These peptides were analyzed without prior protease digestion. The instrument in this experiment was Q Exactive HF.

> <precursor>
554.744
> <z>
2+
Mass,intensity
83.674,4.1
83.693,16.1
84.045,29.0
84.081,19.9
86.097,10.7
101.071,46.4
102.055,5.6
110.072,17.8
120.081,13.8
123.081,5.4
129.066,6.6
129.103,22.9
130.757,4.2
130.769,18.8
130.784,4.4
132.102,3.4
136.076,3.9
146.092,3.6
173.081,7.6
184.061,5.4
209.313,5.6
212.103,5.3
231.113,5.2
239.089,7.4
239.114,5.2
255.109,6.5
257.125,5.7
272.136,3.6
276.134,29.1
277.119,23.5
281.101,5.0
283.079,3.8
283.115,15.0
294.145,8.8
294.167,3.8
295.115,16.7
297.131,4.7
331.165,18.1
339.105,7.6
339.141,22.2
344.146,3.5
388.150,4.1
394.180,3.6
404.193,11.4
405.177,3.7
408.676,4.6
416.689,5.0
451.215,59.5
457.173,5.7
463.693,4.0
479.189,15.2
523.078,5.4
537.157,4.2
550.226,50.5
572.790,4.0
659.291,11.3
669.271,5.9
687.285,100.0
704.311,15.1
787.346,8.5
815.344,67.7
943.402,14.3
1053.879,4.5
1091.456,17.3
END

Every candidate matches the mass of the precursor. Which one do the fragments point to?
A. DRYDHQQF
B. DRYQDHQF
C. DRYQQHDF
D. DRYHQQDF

A fits best.

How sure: 0.99
What each peak is: 294.145 (y2); 272.136 (b2); 550.226 (b4); 687.285 (b5); 344.146 (b5++); 815.344 (b6); 943.402 (b7); 276.134 (y2-H2O); 277.119 (y2-NH3); 404.193 (y3-H2O); 405.177 (y3-NH3); 255.109 (b2-NH3); 669.271 (b5-H2O); 463.693 (b7-NH3++); 659.291 (a5); 787.346 (a6); 84.045 (imm Q-NH3); 101.071 (imm Q); 110.072 (imm H); 120.081 (imm F); 136.076 (imm Y)